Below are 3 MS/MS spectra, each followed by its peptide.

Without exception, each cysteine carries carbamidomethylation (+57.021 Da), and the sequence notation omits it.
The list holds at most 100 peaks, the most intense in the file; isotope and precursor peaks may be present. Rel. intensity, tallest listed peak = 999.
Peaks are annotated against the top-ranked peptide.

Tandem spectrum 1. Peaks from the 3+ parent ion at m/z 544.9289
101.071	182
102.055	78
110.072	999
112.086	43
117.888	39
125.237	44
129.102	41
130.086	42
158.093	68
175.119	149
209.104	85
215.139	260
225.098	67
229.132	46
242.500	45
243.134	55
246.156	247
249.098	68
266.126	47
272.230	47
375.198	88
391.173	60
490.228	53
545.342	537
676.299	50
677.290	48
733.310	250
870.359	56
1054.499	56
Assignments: 175.12: y1, 246.16: y2, 375.20: y3, 490.23: y4, 676.30: y6, 733.31: y7, 870.36: y8, 1054.50: y10, 243.13: b2, 158.09: y1-NH3, 229.13: y2-NH3, 215.14: a2, 209.10: internal HA, 266.13: internal QH, 101.07: imm. Q, 102.06: imm. E, 110.07: imm. H, 112.09: imm. R-NH3
Potential peptides:
- LEQHAALHGADDEAR	0.99
Modified residues: none; Formula: C67H105N23O25; Monoisotopic mass: 1631.7652 Da; Explained intensity: 73%; Bond coverage: 9 of 14; Order not fixed by the main ion series: L1-E2, Q3-A5, A6-L7, A10-D11

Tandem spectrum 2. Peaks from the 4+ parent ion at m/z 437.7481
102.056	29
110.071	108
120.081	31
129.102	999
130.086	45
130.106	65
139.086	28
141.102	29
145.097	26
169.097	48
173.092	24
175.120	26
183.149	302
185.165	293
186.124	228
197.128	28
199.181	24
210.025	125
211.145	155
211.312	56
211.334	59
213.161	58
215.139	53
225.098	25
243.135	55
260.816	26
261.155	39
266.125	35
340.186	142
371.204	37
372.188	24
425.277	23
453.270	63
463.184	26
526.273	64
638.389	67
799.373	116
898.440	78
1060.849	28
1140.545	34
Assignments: 261.16: y2, 526.27: y4, 799.37: y7, 898.44: y8, 1140.55: y10, 213.16: b2, 129.10: y1-H2O, 130.09: y1-NH3, 371.20: y3-H2O, 372.19: y3-NH3, 185.17: a2, 340.19: internal PIE, 453.27: internal PIEI, 102.06: imm. E, 110.07: imm. H, 130.11: y1-H2O+i
Potential peptides:
- VLGKPIEIVSADHQNK	0.90
Modified residues: none; Formula: C77H130N22O24; Monoisotopic mass: 1746.9628 Da; Explained intensity: 59%; Bond coverage: 6 of 15; Order not fixed by the main ion series: V1-L2, G3-I6, E7-I8, S10-D12, H13-Q14, N15-K16

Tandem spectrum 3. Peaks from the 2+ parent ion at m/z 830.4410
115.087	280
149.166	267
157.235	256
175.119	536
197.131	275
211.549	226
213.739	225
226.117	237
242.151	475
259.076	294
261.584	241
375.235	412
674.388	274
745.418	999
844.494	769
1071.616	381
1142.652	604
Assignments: 175.12: y1, 375.24: y3, 674.39: y6, 745.42: y7, 844.49: y8, 1071.62: y10, 1142.65: y11, 242.15: b3, 115.09: a2
Potential peptides:
- AAVEM(+15.99)ANLVAALDSLR	0.99
Modified residues: oxidation on M5; Formula: C70H122N20O24S; Monoisotopic mass: 1658.8662 Da; Explained intensity: 70%; Bond coverage: 8 of 15; Order not fixed by the main ion series: A1-V3, E4-M5, N7-L8, A11-D13, S14-L15

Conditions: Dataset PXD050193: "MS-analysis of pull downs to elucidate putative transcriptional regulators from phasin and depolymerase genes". The sample derives from Cupriavidus necator H16. The digestion used trypsin. Source instrument: Q Exactive HF. Charge deconvolution was applied to those fragments whose charge was readable.